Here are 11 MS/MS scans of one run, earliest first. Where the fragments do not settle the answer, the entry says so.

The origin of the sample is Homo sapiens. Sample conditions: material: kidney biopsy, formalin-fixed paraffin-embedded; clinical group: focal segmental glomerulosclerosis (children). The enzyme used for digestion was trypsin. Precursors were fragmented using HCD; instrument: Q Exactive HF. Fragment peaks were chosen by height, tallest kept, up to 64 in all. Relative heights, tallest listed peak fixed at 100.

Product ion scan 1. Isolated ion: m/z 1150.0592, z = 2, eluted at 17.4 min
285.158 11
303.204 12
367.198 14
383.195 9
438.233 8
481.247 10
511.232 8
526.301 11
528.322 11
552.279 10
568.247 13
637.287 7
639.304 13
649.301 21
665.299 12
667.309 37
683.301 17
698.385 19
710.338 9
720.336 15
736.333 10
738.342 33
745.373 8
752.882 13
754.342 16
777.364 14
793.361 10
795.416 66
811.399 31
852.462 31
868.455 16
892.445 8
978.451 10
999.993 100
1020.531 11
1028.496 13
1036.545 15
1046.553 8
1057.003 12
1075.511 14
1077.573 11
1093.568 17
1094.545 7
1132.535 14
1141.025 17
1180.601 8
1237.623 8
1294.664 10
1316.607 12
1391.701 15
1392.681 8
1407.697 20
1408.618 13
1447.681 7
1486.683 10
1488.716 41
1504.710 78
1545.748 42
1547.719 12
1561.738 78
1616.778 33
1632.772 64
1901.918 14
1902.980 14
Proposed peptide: GEGGPP[Oxidation]GVAGPP[Oxidation]GGSGP[Oxidation]AGPP[Oxidation]GPQGVK
Chance of being right: 35%
Other candidates: GEGGPP[Oxidation]GVAGPP[Oxidation]GGSGPAGP[Oxidation]P[Oxidation]GPQGVK (confidence 30%)
Ion assignments (first sequence):
285.158 11 internal QGV
303.204 12 y3
367.198 14 internal PP[Oxidation]GV
383.195 9 unknown
438.233 8 internal PP[Oxidation]GVA
481.247 10 unknown
511.232 8 unknown
526.301 11 unknown
528.322 11 y5
552.279 10 internal P[Oxidation]GPQGV
568.247 13 b7
637.287 7 unknown
639.304 13 y15-NH3 2+
649.301 21 b8-H2O
665.299 12 unknown
667.309 37 b8
683.301 17 unknown
698.385 19 y7
710.338 9 unknown
720.336 15 b9-H2O
736.333 10 unknown
738.342 33 b9
745.373 8 unknown
752.882 13 y17 2+
754.342 16 unknown
777.364 14 b10-H2O
793.361 10 unknown
795.416 66 unknown
811.399 31 unknown
852.462 31 y9
868.455 16 unknown
892.445 8 unknown
978.451 10 unknown
999.993 100 y23 2+
1020.531 11 unknown
1028.496 13 y24 2+
1036.545 15 y11
1046.553 8 unknown
1057.003 12 y25 2+
1075.511 14 unknown
1077.573 11 unknown
1093.568 17 y12
1094.545 7 unknown
1132.535 14 unknown
1141.025 17 parent-H2O 2+
1180.601 8 y13
1237.623 8 y14
1294.664 10 y15
1316.607 12 unknown
1391.701 15 unknown
1392.681 8 unknown
1407.697 20 y16
1408.618 13 unknown
1447.681 7 unknown
1486.683 10 b19-H2O
1488.716 41 unknown
1504.710 78 y17
1545.748 42 unknown
1547.719 12 unknown
1561.738 78 y18
1616.778 33 unknown
1632.772 64 y19
1901.918 14 y22
1902.980 14 unknown

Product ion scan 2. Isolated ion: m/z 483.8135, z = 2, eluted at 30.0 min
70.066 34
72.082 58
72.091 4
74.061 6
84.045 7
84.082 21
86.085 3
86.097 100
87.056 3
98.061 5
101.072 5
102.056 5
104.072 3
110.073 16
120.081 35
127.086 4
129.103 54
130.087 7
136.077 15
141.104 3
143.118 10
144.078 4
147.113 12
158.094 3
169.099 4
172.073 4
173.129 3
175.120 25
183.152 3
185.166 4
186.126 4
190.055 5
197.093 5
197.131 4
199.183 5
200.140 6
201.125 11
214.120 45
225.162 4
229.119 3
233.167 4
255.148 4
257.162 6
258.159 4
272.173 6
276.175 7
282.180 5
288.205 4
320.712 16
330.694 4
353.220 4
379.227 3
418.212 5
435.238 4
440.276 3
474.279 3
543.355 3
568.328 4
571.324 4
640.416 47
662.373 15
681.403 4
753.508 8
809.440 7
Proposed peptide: VNIPK[Formyl]VLR
Chance of being right: 90%
PTMs: formylation on K5
Chemical formula: C44H79N13O11
Precursor mass error: +10.6 ppm
Ion assignments:
70.066 34 immonium P
72.082 58 immonium V
72.091 4 unknown
74.061 6 unknown
84.045 7 unknown
84.082 21 unknown
86.085 3 unknown
86.097 100 immonium L/I
87.056 3 immonium N
98.061 5 unknown
101.072 5 unknown
102.056 5 unknown
104.072 3 unknown
110.073 16 unknown
120.081 35 unknown
127.086 4 unknown
129.103 54 unknown
130.087 7 unknown
136.077 15 unknown
141.104 3 unknown
143.118 10 unknown
144.078 4 unknown
147.113 12 unknown
158.094 3 y1-NH3
169.099 4 unknown
172.073 4 unknown
173.129 3 unknown
175.120 25 y1
183.152 3 unknown
185.166 4 unknown
186.126 4 a2
190.055 5 unknown
197.093 5 b2-NH3
197.131 4 unknown
199.183 5 unknown
200.140 6 unknown
201.125 11 unknown
214.120 45 b2
225.162 4 unknown
229.119 3 unknown
233.167 4 unknown
255.148 4 unknown
257.162 6 unknown
258.159 4 unknown
272.173 6 unknown
276.175 7 unknown
282.180 5 unknown
288.205 4 y2
320.712 16 y5 2+
330.694 4 unknown
353.220 4 internal PK[Formyl]V
379.227 3 unknown
418.212 5 unknown
435.238 4 unknown
440.276 3 unknown
474.279 3 unknown
543.355 3 unknown
568.328 4 unknown
571.324 4 unknown
640.416 47 y5
662.373 15 unknown
681.403 4 unknown
753.508 8 y6
809.440 7 unknown

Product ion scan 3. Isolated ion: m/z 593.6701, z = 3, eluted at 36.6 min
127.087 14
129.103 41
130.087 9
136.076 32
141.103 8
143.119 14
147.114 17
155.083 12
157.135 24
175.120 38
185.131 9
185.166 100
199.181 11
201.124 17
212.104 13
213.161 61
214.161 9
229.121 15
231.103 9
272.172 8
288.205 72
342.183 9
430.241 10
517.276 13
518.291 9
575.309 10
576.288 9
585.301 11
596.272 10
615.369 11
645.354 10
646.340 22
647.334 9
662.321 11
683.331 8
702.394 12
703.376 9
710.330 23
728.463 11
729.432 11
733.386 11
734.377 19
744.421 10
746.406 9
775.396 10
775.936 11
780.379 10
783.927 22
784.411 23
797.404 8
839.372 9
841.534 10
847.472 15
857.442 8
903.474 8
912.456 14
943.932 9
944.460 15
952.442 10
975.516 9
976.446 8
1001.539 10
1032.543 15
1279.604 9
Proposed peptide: IVTGGSDNH[Carbamidomethyl]LILVDLR
Chance of being right: 30%
Other candidates: IVTGGSD[Carbamidomethyl]NHLILVDLR (confidence 5%)
Ion assignments (first sequence):
127.087 14 unknown
129.103 41 unknown
130.087 9 unknown
136.076 32 unknown
141.103 8 unknown
143.119 14 unknown
147.114 17 unknown
155.083 12 unknown
157.135 24 unknown
175.120 38 y1
185.131 9 unknown
185.166 100 a2
199.181 11 unknown
201.124 17 unknown
212.104 13 unknown
213.161 61 b2
214.161 9 unknown
229.121 15 unknown
231.103 9 unknown
272.172 8 unknown
288.205 72 y2
342.183 9 unknown
430.241 10 unknown
517.276 13 unknown
518.291 9 unknown
575.309 10 unknown
576.288 9 unknown
585.301 11 unknown
596.272 10 unknown
615.369 11 unknown
645.354 10 unknown
646.340 22 unknown
647.334 9 unknown
662.321 11 unknown
683.331 8 unknown
702.394 12 unknown
703.376 9 unknown
710.330 23 unknown
728.463 11 y6
729.432 11 unknown
733.386 11 y13 2+
734.377 19 unknown
744.421 10 unknown
746.406 9 b14 2+
775.396 10 y14-NH3 2+
775.936 11 unknown
780.379 10 unknown
783.927 22 y14 2+
784.411 23 unknown
797.404 8 unknown
839.372 9 unknown
841.534 10 y7
847.472 15 unknown
857.442 8 unknown
903.474 8 unknown
912.456 14 unknown
943.932 9 unknown
944.460 15 unknown
952.442 10 unknown
975.516 9 unknown
976.446 8 unknown
1001.539 10 unknown
1032.543 15 unknown
1279.604 9 unknown

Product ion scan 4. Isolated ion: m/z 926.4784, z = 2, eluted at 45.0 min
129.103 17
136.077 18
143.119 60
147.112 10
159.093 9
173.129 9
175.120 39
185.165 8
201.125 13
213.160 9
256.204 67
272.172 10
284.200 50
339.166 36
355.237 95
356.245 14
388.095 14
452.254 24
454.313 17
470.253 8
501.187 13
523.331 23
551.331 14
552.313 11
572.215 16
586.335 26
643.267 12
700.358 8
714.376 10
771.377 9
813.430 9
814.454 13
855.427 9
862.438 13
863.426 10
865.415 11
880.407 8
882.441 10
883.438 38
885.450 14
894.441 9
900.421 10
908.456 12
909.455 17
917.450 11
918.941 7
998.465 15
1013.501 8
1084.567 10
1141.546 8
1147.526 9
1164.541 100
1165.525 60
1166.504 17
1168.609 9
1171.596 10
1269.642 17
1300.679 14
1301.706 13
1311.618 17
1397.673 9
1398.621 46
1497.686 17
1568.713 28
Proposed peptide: [Carbamidomethyl]-IIAVSFPSTANEENFR
Chance of being right: 35%
Ion assignments:
129.103 17 unknown
136.077 18 unknown
143.119 60 a1
147.112 10 unknown
159.093 9 unknown
173.129 9 unknown
175.120 39 y1
185.165 8 unknown
201.125 13 unknown
213.160 9 unknown
256.204 67 a2
272.172 10 unknown
284.200 50 b2
339.166 36 unknown
355.237 95 b3
356.245 14 unknown
388.095 14 unknown
452.254 24 unknown
454.313 17 b4
470.253 8 unknown
501.187 13 unknown
523.331 23 b5-H2O
551.331 14 unknown
552.313 11 unknown
572.215 16 unknown
586.335 26 unknown
643.267 12 unknown
700.358 8 unknown
714.376 10 unknown
771.377 9 unknown
813.430 9 unknown
814.454 13 unknown
855.427 9 unknown
862.438 13 unknown
863.426 10 unknown
865.415 11 unknown
880.407 8 unknown
882.441 10 unknown
883.438 38 unknown
885.450 14 unknown
894.441 9 unknown
900.421 10 unknown
908.456 12 unknown
909.455 17 unknown
917.450 11 parent-H2O 2+
918.941 7 unknown
998.465 15 unknown
1013.501 8 unknown
1084.567 10 unknown
1141.546 8 unknown
1147.526 9 y10-NH3
1164.541 100 y10
1165.525 60 unknown
1166.504 17 unknown
1168.609 9 unknown
1171.596 10 unknown
1269.642 17 b12-H2O
1300.679 14 unknown
1301.706 13 unknown
1311.618 17 y11
1397.673 9 unknown
1398.621 46 y12
1497.686 17 y13
1568.713 28 y14

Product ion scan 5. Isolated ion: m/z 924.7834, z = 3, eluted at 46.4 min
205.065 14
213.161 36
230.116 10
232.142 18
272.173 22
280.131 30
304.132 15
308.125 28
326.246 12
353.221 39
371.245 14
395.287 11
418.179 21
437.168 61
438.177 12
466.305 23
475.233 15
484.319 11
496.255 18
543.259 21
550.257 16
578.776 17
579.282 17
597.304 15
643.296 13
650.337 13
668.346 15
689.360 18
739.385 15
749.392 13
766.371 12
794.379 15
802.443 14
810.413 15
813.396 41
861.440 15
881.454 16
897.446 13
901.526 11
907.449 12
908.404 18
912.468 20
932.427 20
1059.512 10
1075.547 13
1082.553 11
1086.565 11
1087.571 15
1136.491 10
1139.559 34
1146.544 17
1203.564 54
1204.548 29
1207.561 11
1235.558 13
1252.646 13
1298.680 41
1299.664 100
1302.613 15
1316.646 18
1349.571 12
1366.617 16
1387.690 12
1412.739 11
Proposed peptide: SAAPGGGSVAAAAAAM[Oxidation]GAALGSMVGLM[Dioxidation]TYGR
Chance of being right: 20%
Other candidates: SAAPGGGSVAAAAAAM[Oxidation]GAALGSM[Dioxidation]VGLMTYGR (confidence 10%); SAAP[Oxidation]GGGSVAAAAAAMGAALGSM[Dioxidation]VGLMTYGR (confidence 5%)
Ion assignments (first sequence):
205.065 14 unknown
213.161 36 unknown
230.116 10 b3
232.142 18 y2
272.173 22 unknown
280.131 30 unknown
304.132 15 unknown
308.125 28 unknown
326.246 12 unknown
353.221 39 unknown
371.245 14 unknown
395.287 11 unknown
418.179 21 unknown
437.168 61 unknown
438.177 12 unknown
466.305 23 unknown
475.233 15 unknown
484.319 11 unknown
496.255 18 y4
543.259 21 unknown
550.257 16 unknown
578.776 17 unknown
579.282 17 unknown
597.304 15 unknown
643.296 13 unknown
650.337 13 unknown
668.346 15 unknown
689.360 18 unknown
739.385 15 unknown
749.392 13 unknown
766.371 12 unknown
794.379 15 unknown
802.443 14 unknown
810.413 15 unknown
813.396 41 unknown
861.440 15 unknown
881.454 16 unknown
897.446 13 b12
901.526 11 unknown
907.449 12 unknown
908.404 18 unknown
912.468 20 unknown
932.427 20 unknown
1059.512 10 y9
1075.547 13 unknown
1082.553 11 unknown
1086.565 11 unknown
1087.571 15 unknown
1136.491 10 unknown
1139.559 34 unknown
1146.544 17 y10
1203.564 54 y11
1204.548 29 unknown
1207.561 11 unknown
1235.558 13 unknown
1252.646 13 unknown
1298.680 41 unknown
1299.664 100 unknown
1302.613 15 unknown
1316.646 18 y12
1349.571 12 unknown
1366.617 16 unknown
1387.690 12 y13
1412.739 11 unknown

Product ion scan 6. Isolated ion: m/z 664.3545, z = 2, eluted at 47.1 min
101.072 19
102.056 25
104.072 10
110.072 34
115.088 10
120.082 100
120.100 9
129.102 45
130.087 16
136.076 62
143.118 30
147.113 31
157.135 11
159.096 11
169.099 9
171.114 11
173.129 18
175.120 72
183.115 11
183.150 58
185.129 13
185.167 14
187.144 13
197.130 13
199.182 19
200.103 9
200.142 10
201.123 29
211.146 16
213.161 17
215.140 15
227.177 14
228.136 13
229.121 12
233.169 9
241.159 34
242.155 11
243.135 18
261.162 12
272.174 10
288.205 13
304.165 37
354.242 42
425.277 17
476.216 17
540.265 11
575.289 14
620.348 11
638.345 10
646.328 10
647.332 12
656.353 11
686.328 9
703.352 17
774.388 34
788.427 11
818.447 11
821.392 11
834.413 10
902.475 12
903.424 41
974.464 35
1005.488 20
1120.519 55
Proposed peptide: [Formyl]-LVLAEAQVGDER
Chance of being right: 90%
PTMs: formylation on the N-terminus
Chemical formula: C56H94N16O21
Precursor mass error: +12.4 ppm
Ion assignments:
101.072 19 immonium Q
102.056 25 immonium E
104.072 10 unknown
110.072 34 unknown
115.088 10 unknown
120.082 100 unknown
120.100 9 unknown
129.102 45 unknown
130.087 16 unknown
136.076 62 unknown
143.118 30 unknown
147.113 31 unknown
157.135 11 unknown
159.096 11 unknown
169.099 9 unknown
171.114 11 unknown
173.129 18 unknown
175.120 72 y1
183.115 11 unknown
183.150 58 unknown
185.129 13 unknown
185.167 14 unknown
187.144 13 unknown
197.130 13 unknown
199.182 19 unknown
200.103 9 unknown
200.142 10 unknown
201.123 29 unknown
211.146 16 unknown
213.161 17 a2
215.140 15 unknown
227.177 14 unknown
228.136 13 unknown
229.121 12 unknown
233.169 9 unknown
241.159 34 b2
242.155 11 unknown
243.135 18 unknown
261.162 12 unknown
272.174 10 unknown
288.205 13 unknown
304.165 37 y2
354.242 42 b3
425.277 17 b4
476.216 17 y4
540.265 11 unknown
575.289 14 y5
620.348 11 unknown
638.345 10 unknown
646.328 10 unknown
647.332 12 unknown
656.353 11 unknown
686.328 9 y6-NH3
703.352 17 y6
774.388 34 y7
788.427 11 unknown
818.447 11 unknown
821.392 11 unknown
834.413 10 unknown
902.475 12 unknown
903.424 41 y8
974.464 35 y9
1005.488 20 unknown
1120.519 55 unknown

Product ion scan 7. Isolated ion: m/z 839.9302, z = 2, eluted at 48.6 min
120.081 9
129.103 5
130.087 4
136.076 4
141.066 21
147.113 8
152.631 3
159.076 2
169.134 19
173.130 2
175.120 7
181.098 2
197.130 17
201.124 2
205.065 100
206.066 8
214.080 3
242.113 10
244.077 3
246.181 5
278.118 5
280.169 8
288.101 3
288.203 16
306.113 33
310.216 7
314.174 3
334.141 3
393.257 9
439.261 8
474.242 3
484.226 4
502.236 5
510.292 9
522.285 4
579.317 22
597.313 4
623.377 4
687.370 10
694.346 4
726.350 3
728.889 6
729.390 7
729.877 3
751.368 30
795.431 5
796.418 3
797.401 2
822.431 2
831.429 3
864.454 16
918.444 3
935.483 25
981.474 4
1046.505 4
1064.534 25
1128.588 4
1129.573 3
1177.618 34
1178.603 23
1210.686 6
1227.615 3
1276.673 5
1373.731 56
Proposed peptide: no confident match

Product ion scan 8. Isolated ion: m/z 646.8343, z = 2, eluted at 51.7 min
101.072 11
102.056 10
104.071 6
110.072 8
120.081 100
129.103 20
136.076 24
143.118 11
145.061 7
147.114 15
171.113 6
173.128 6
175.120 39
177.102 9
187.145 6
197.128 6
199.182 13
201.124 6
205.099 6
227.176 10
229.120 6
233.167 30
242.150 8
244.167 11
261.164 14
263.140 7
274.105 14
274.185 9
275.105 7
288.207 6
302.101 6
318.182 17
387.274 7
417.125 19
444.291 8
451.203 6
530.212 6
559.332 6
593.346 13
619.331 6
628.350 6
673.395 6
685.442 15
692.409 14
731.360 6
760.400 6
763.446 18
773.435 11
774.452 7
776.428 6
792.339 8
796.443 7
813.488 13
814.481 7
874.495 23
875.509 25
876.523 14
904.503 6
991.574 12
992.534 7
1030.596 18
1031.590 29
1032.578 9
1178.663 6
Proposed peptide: [Carbamidomethyl]-DEDLAVFLASR
Chance of being right: 55%
Other candidates: DE[Carbamidomethyl]DLAVFLASR (confidence 10%); D[Carbamidomethyl]EDLAVFLASR (confidence 5%)
Ion assignments (first sequence):
101.072 11 unknown
102.056 10 immonium E
104.071 6 unknown
110.072 8 unknown
120.081 100 immonium F
129.103 20 unknown
136.076 24 unknown
143.118 11 unknown
145.061 7 a1
147.114 15 unknown
171.113 6 unknown
173.128 6 unknown
175.120 39 y1
177.102 9 unknown
187.145 6 unknown
197.128 6 unknown
199.182 13 unknown
201.124 6 unknown
205.099 6 unknown
227.176 10 unknown
229.120 6 unknown
233.167 30 unknown
242.150 8 unknown
244.167 11 unknown
261.164 14 unknown
263.140 7 unknown
274.105 14 a2
274.185 9 unknown
275.105 7 unknown
288.207 6 unknown
302.101 6 b2
318.182 17 internal AVF
387.274 7 unknown
417.125 19 b3
444.291 8 unknown
451.203 6 unknown
530.212 6 b4
559.332 6 unknown
593.346 13 y5
619.331 6 unknown
628.350 6 unknown
673.395 6 unknown
685.442 15 unknown
692.409 14 y6
731.360 6 unknown
760.400 6 unknown
763.446 18 y7
773.435 11 unknown
774.452 7 unknown
776.428 6 unknown
792.339 8 unknown
796.443 7 unknown
813.488 13 unknown
814.481 7 unknown
874.495 23 unknown
875.509 25 unknown
876.523 14 y8
904.503 6 unknown
991.574 12 y9
992.534 7 unknown
1030.596 18 unknown
1031.590 29 unknown
1032.578 9 unknown
1178.663 6 unknown

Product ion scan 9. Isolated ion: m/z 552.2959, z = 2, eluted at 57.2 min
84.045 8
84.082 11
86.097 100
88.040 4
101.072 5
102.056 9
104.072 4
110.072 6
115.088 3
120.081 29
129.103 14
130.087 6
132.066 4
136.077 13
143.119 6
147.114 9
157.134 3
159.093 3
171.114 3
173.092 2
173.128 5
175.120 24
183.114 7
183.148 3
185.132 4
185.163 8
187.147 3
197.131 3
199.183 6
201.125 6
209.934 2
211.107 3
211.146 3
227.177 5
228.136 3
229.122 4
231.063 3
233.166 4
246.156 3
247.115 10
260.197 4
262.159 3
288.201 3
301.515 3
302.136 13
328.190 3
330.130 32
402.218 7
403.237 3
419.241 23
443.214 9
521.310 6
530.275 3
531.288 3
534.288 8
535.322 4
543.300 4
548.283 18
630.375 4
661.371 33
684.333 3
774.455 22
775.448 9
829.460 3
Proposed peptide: [Formyl]-SDVLLEPFR
Chance of being right: 85%
PTMs: formylation on the N-terminus
Chemical formula: C50H78N12O16
Precursor mass error: +10.3 ppm
Ion assignments:
84.045 8 immonium E-H2O
84.082 11 unknown
86.097 100 immonium L/I
88.040 4 a1
101.072 5 unknown
102.056 9 immonium E
104.072 4 unknown
110.072 6 unknown
115.088 3 unknown
120.081 29 immonium F
129.103 14 unknown
130.087 6 unknown
132.066 4 unknown
136.077 13 unknown
143.119 6 unknown
147.114 9 unknown
157.134 3 unknown
159.093 3 unknown
171.114 3 unknown
173.092 2 unknown
173.128 5 unknown
175.120 24 y1
183.114 7 unknown
183.148 3 unknown
185.132 4 unknown
185.163 8 unknown
187.147 3 unknown
197.131 3 unknown
199.183 6 internal LL-CO
201.125 6 unknown
209.934 2 unknown
211.107 3 unknown
211.146 3 unknown
227.177 5 internal LL
228.136 3 unknown
229.122 4 unknown
231.063 3 b2
233.166 4 unknown
246.156 3 unknown
247.115 10 unknown
260.197 4 unknown
262.159 3 unknown
288.201 3 unknown
301.515 3 unknown
302.136 13 a3
328.190 3 internal DVL
330.130 32 b3
402.218 7 y3-NH3
403.237 3 unknown
419.241 23 y3
443.214 9 b4
521.310 6 unknown
530.275 3 y4-H2O
531.288 3 unknown
534.288 8 unknown
535.322 4 unknown
543.300 4 unknown
548.283 18 y4
630.375 4 unknown
661.371 33 y5
684.333 3 unknown
774.455 22 y6
775.448 9 unknown
829.460 3 unknown

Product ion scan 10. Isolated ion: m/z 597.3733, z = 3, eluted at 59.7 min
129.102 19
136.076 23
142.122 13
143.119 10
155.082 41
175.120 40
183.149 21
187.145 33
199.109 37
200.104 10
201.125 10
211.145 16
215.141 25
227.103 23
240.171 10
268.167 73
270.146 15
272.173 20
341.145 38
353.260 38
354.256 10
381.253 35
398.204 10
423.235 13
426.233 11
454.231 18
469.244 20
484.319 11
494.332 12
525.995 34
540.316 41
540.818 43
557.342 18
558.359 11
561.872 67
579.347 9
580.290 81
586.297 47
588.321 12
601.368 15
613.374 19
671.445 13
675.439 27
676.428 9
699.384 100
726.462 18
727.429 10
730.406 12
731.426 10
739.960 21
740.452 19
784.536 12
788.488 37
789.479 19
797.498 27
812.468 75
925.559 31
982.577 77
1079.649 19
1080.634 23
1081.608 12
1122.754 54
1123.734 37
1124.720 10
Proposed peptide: ITPENLPQILLQLK[Methyl]R
Chance of being right: 80%
Ion assignments:
129.102 19 unknown
136.076 23 unknown
142.122 13 unknown
143.119 10 unknown
155.082 41 unknown
175.120 40 y1
183.149 21 unknown
187.145 33 a2
199.109 37 unknown
200.104 10 unknown
201.125 10 unknown
211.145 16 unknown
215.141 25 b2
227.103 23 unknown
240.171 10 unknown
268.167 73 unknown
270.146 15 unknown
272.173 20 unknown
341.145 38 unknown
353.260 38 unknown
354.256 10 unknown
381.253 35 unknown
398.204 10 unknown
423.235 13 unknown
426.233 11 unknown
454.231 18 unknown
469.244 20 unknown
484.319 11 unknown
494.332 12 unknown
525.995 34 y13 3+
540.316 41 unknown
540.818 43 unknown
557.342 18 unknown
558.359 11 unknown
561.872 67 y9 2+
579.347 9 unknown
580.290 81 unknown
586.297 47 unknown
588.321 12 unknown
601.368 15 unknown
613.374 19 unknown
671.445 13 y5
675.439 27 y11 2+
676.428 9 unknown
699.384 100 unknown
726.462 18 unknown
727.429 10 unknown
730.406 12 unknown
731.426 10 unknown
739.960 21 y12 2+
740.452 19 unknown
784.536 12 y6
788.488 37 y13 2+
789.479 19 unknown
797.498 27 unknown
812.468 75 unknown
925.559 31 unknown
982.577 77 unknown
1079.649 19 unknown
1080.634 23 unknown
1081.608 12 unknown
1122.754 54 y9
1123.734 37 unknown
1124.720 10 unknown

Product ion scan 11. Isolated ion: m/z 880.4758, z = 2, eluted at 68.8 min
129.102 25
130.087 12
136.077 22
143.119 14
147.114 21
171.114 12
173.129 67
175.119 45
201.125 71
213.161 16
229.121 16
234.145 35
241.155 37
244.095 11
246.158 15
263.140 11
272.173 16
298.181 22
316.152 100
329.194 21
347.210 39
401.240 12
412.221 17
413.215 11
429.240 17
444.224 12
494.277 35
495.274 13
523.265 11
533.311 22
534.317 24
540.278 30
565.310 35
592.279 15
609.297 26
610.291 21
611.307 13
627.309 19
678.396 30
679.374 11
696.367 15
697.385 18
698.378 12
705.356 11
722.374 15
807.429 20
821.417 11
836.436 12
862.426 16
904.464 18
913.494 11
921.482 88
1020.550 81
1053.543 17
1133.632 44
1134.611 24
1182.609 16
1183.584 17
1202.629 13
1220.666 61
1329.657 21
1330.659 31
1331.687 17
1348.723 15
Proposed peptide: [Formyl]-VIGNQSLVNELAFTAR
Chance of being right: 80%
Ion assignments:
129.102 25 unknown
130.087 12 unknown
136.077 22 unknown
143.119 14 internal IG-CO
147.114 21 unknown
171.114 12 internal IG
173.129 67 internal SL-CO
175.119 45 y1
201.125 71 internal SL
213.161 16 a2
229.121 16 unknown
234.145 35 unknown
241.155 37 b2
244.095 11 internal NE
246.158 15 y2
263.140 11 unknown
272.173 16 unknown
298.181 22 b3
316.152 100 unknown
329.194 21 y3-H2O
347.210 39 y3
401.240 12 unknown
412.221 17 b4
413.215 11 internal IGNQ
429.240 17 unknown
444.224 12 unknown
494.277 35 y4
495.274 13 unknown
523.265 11 unknown
533.311 22 unknown
534.317 24 unknown
540.278 30 b5
565.310 35 y5
592.279 15 unknown
609.297 26 b6-H2O
610.291 21 b6-NH3
611.307 13 unknown
627.309 19 b6
678.396 30 y6
679.374 11 unknown
696.367 15 unknown
697.385 18 unknown
698.378 12 unknown
705.356 11 unknown
722.374 15 unknown
807.429 20 y7
821.417 11 unknown
836.436 12 unknown
862.426 16 unknown
904.464 18 y8-NH3
913.494 11 unknown
921.482 88 y8
1020.550 81 y9
1053.543 17 unknown
1133.632 44 y10
1134.611 24 unknown
1182.609 16 unknown
1183.584 17 unknown
1202.629 13 unknown
1220.666 61 y11
1329.657 21 unknown
1330.659 31 unknown
1331.687 17 y12-NH3
1348.723 15 y12